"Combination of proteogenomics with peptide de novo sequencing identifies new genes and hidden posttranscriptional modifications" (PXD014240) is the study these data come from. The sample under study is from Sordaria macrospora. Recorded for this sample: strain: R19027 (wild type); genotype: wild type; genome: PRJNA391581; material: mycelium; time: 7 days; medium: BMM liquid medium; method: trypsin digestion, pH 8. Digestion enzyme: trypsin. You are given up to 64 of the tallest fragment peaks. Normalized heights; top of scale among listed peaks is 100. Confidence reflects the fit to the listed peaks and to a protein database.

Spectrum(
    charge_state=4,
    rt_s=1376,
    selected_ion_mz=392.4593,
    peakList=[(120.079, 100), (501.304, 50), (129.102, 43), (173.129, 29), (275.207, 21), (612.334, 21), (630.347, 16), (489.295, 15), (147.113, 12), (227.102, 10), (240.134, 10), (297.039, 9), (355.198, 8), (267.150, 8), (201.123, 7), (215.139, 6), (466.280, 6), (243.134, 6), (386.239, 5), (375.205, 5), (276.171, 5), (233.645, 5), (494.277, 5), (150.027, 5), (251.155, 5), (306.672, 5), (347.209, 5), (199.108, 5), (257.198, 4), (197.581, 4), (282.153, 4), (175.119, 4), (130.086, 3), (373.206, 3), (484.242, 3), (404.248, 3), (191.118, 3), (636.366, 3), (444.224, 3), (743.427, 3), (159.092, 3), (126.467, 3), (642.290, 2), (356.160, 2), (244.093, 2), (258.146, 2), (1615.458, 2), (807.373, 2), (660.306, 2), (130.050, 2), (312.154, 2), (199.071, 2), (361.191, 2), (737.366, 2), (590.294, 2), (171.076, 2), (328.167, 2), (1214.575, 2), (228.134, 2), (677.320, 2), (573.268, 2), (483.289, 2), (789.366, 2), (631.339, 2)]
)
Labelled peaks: 120.079: immonium F | 129.102: y1-H2O | 130.086: y1-NH3 | 147.113: y1 | 173.129: internal-SI-CO | 199.108: internal-EP-CO | 201.123: internal-SI | 215.139: internal-IE-CO | 227.102: internal-EP | 240.134: internal-EK-H2O | 243.134: internal-IE | 244.093: internal-NE | 251.155: y4++ | 257.198: y2-H2O | 258.146: internal-EK | 275.207: y2 | 276.171: b2 | 306.672: y5-H2O++ | 347.209: b3 | 355.198: internal-PEK | 386.239: y3-H2O | 404.248: y3 | 466.280: a4 | 483.289: y4-H2O | 484.242: internal-EPEK | 494.277: b4 | 501.304: y4 | 612.334: y5-H2O | 630.347: y5 | 737.366: b6 | 743.427: y6 | 807.373: b7-NH3
Interpretation: FKAFNESIEPEKK
Estimated confidence: 99%
Molecular formula: C72H111N17O22 | Calculated mass: 1565.8090 Da | Error: -0.6 ppm | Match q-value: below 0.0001 | Source protein: Protein kinase domain-containing protein (SMACR_06699, A0A8S8ZV23)